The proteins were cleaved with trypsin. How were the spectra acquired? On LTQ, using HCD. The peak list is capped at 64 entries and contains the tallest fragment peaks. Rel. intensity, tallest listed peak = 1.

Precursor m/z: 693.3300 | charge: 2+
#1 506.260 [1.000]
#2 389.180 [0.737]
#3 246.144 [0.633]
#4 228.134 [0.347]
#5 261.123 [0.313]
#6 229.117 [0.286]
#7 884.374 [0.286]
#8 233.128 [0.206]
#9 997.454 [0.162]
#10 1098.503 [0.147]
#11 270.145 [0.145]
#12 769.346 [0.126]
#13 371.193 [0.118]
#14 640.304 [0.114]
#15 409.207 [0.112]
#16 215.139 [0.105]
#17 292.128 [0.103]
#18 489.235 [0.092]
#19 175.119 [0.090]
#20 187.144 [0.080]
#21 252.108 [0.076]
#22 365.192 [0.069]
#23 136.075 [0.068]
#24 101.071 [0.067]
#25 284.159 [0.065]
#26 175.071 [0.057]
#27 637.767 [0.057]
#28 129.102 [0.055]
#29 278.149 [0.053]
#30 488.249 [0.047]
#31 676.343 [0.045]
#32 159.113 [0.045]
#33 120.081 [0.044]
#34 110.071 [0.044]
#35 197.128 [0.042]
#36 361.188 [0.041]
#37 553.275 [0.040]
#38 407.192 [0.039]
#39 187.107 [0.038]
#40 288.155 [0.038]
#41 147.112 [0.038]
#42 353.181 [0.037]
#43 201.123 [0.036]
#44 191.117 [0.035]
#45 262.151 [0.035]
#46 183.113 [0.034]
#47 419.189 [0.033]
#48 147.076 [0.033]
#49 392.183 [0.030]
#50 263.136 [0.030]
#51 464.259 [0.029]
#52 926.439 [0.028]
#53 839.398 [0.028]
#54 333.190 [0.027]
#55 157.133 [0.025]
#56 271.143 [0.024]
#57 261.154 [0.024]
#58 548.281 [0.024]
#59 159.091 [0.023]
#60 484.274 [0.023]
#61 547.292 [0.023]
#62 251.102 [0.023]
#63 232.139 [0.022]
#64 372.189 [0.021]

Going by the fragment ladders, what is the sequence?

Taking the precursor at m/z 693.3300 with its charge of 2+, we get a neutral mass of 1384.645 Da.

y series | from C-terminus | start H2O + H+ (19.018):
y1 175.119: +156.101 = R
y2 262.151: +87.032 = S
y4 553.275: +291.124 = a gap that fits Q + Y (order open)
y5 640.304: +87.029 = S
y6 769.346: +129.042 = E
y7 884.374: +115.028 = D
y8 997.454: +113.080 = L/I
y9 1098.503: +101.049 = T
MH+ exceeds the last y ion by 287.15, corresponding to a gap that fits M + R (order open)

b-ion series, N-terminus onward, starting at 1.007 (a proton):
b2 175.071: +174.064 = a gap consistent with S + S
b3 288.155: +113.084 = L/I

The steps fix (174.064 Da)LTLDES(291.124 Da)SR, where a mass stands for residues that they leave open. Leu and Ile weigh the same, so both are written L.

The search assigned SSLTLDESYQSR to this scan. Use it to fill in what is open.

174.064 Da is SS, whose residues add up to 174.064.
291.124 Da is YQ, whose residues add up to 291.122.
Calculated mass 1384.647 Da; observed 1384.645 Da.

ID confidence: 99%
Peaks accounted for: 175.12: y1; 262.15: y2; 553.28: y4; 640.30: y5; 769.35: y6; 884.37: y7; 997.45: y8; 1098.50: y9; 175.07: b2; 288.16: b3; 270.15: b3-H2O; 371.19: b4-H2O; 484.27: b5-H2O; 147.08: a2; 101.07: imm(Q); 136.08: imm(Y)